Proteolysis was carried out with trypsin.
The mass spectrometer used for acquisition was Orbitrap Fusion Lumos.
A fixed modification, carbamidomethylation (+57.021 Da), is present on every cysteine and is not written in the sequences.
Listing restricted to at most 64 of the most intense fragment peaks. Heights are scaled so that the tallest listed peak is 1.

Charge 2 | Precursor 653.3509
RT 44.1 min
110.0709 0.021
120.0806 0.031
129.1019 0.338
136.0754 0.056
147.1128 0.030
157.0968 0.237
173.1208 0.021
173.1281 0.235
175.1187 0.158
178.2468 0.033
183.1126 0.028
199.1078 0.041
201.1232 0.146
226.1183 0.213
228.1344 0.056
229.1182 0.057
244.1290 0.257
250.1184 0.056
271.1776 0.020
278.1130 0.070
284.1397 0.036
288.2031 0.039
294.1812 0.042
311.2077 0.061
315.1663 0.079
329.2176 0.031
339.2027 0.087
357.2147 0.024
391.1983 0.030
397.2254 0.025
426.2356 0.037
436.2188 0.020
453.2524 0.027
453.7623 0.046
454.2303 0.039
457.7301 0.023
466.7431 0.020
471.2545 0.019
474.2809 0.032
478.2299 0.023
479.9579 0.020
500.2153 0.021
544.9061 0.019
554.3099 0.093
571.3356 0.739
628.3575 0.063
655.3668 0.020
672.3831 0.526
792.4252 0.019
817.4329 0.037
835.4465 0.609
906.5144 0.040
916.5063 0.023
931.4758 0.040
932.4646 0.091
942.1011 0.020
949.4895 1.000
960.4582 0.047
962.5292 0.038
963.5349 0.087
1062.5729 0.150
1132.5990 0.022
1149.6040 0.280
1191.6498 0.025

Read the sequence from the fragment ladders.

The neutral mass is 1304.687 Da for the 2+ precursor at m/z 653.3509.

Starting from water plus a proton (19.018), the y series reads from the C-terminus:
y1 175.1187: +156.1009 = R
y2 288.2031: +113.0844 = L/I
y3 474.2809: +186.0778 = W
y4 571.3356: +97.0547 = P
y5 672.3831: +101.0475 = T
y6 835.4465: +163.0634 = Y
y7 949.4895: +114.0430 = N
y8 1062.5729: +113.0834 = L/I
y9 1149.6040: +87.0311 = S
Last y ion to whole peptide (MH+): 156.09 = a gap that may be R, or G + V (this step gives no order)

The b ladder begins at 1.007 (a proton) and is read from the N-terminus:
b ion 157.0968: +156.0895 = a gap that may be R, or G + V (this step gives no order)
b ion 244.1290: +87.0322 = S
b ion 357.2147: +113.0857 = L/I
b ion 471.2545: +114.0398 = N

Result: [156.0895 Da]SLNYTPWLR, incomplete where a mass is shown. Any L could be I.

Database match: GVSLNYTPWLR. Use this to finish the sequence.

- GV: calculated 156.090, observed 156.0895
Calculated mass 1304.688 Da; observed 1304.687 Da.

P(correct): 99%
Peak annotations:
* 949.49 = y7
* 571.34 = y4
* 835.45 = y6
* 672.38 = y5
* 129.10 = a2
* 1149.60 = y9
* 244.13 = b3
* 157.10 = b2
* 173.13 = SL-CO internal
* 226.12 = b3-H2O
* 175.12 = y1
* 1062.57 = y8
* 201.12 = SL internal
* 554.31 = y4-NH3
* 932.46 = y7-NH3
* 339.20 = b4-H2O
* 315.17 = SLN internal
* 278.11 = NY internal
* 228.13 = LN internal
* 136.08 = Y immonium
* 250.12 = NY-CO internal
* 199.11 = TP internal
* 931.48 = y7-H2O
* 454.23 = b5-NH3
* 288.20 = y2
* 817.43 = y6-H2O
* 284.14 = PW internal
* 474.28 = y3
* 329.22 = a4
* 391.20 = LNY internal
* 183.11 = SL-H2O internal
* 397.23 = PWL internal
* 357.21 = b4
* 478.23 = SLNY internal
* 271.18 = y2-NH3
* 471.25 = b5